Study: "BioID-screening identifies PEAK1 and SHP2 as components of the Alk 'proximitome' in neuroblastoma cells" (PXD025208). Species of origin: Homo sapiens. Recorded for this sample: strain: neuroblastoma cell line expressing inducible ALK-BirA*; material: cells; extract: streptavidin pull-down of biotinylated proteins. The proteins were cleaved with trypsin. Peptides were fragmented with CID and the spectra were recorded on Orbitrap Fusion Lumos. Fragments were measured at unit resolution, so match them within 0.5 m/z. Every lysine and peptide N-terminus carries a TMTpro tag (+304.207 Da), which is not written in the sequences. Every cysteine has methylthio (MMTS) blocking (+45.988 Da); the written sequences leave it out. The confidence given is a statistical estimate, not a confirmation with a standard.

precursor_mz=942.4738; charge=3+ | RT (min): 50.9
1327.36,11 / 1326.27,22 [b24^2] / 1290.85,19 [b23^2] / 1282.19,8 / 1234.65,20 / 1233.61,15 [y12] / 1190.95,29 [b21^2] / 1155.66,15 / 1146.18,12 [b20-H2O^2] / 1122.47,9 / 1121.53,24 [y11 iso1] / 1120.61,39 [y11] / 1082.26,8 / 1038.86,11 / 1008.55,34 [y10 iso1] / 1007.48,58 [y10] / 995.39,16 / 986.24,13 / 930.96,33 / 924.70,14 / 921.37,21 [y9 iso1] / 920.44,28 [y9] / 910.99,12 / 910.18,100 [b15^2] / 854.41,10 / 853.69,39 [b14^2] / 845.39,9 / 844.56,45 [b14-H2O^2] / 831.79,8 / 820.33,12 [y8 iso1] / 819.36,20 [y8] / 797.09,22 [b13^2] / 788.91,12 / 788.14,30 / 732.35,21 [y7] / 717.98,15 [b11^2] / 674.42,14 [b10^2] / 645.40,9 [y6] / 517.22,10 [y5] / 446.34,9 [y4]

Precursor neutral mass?
2824.400 Da [(m/z − 1.00728) × 3].

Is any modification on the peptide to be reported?
No, none to report.

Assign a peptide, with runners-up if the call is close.
SSHLEETGSDSGTLLSTSSQASLAR [confident]

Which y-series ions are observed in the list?
y4, y5, y6, y7, y8, y9, y10, y11 and y12.

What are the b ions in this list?
b10, b11, b13, b14, b15, b21, b23 and b24.